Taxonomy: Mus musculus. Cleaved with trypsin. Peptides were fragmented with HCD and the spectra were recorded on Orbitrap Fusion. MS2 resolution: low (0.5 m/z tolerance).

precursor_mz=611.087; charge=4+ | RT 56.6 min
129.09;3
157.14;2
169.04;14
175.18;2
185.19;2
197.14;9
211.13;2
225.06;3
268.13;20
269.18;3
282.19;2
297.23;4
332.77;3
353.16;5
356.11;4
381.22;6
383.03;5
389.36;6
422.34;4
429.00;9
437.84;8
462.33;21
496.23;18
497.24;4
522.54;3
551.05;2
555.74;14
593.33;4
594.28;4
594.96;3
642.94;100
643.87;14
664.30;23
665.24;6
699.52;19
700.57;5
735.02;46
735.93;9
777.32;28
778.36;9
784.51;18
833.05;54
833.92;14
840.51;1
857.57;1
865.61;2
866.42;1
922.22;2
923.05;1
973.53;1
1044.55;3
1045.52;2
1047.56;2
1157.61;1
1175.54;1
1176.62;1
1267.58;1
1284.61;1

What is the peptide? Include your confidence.
SHSALPALPVAIPGSAETRLPNSR
Estimated confidence: very strong, 99%

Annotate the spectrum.
y12++ (642.94), y16++ (833.05), y14++ (735.02), b8 (777.32), b7 (664.30), y13++ (699.52), b5 (496.23), y15++ (784.51), y16+++ (555.74), y12+++ (429.00), b8 isotope (778.36), a2 (197.14), b9++ (437.84), b7 isotope (665.24), b8++ (389.36), b4 (383.03), y7++ (422.34), b6++ (297.23), b6 (593.33), b5 isotope (497.24), b7++ (332.77), b11 (1044.55), b2 (225.06), b11 isotope (1045.52), b10 (973.53), b12 (1157.61), y12 (1284.61)

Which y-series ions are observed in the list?
y7, y12, y13, y14, y15 and y16.

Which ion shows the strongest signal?
m/z 642.94 is assigned as y12++, that is, the last 12 residues (PGSAETRLPNSR), charge 2+.

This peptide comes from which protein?
USP6 N-terminal-like protein (Usp6nl, Q80XC3), residues 506 to 529.